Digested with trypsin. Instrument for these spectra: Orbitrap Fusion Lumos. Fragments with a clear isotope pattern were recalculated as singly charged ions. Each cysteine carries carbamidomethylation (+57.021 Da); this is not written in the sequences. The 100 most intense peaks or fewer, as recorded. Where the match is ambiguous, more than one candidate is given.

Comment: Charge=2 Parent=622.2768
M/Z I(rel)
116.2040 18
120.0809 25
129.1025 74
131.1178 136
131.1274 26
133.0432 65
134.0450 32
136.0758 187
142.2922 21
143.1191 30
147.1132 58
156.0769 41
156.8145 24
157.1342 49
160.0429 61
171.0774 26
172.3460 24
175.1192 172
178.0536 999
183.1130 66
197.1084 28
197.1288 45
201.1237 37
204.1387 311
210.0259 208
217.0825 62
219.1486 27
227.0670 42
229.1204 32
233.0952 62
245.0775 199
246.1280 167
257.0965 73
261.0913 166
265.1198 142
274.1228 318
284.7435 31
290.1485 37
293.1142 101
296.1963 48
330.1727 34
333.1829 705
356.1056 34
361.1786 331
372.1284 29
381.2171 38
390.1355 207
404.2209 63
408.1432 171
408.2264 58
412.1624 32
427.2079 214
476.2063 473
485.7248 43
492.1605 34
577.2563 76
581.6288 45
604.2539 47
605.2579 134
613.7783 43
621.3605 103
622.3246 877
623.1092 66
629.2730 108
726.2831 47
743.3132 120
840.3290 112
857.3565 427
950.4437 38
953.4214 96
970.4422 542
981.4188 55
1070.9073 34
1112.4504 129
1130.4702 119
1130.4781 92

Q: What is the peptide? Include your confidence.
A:
* LCLNNSDHDR, 0.99

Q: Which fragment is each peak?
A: imm. C(cam) = 133.04 | y1 = 175.12 | a2 = 246.13 | b2 = 274.12 | y2 = 290.15 | y3 = 427.21 | y8(2+) = 485.72 | y5 = 629.27 | y6-17 = 726.28 | y6 = 743.31 | y7-17 = 840.33 | y7 = 857.36 | y8-17 = 953.42 | y8 = 970.44 | y9 = 1130.47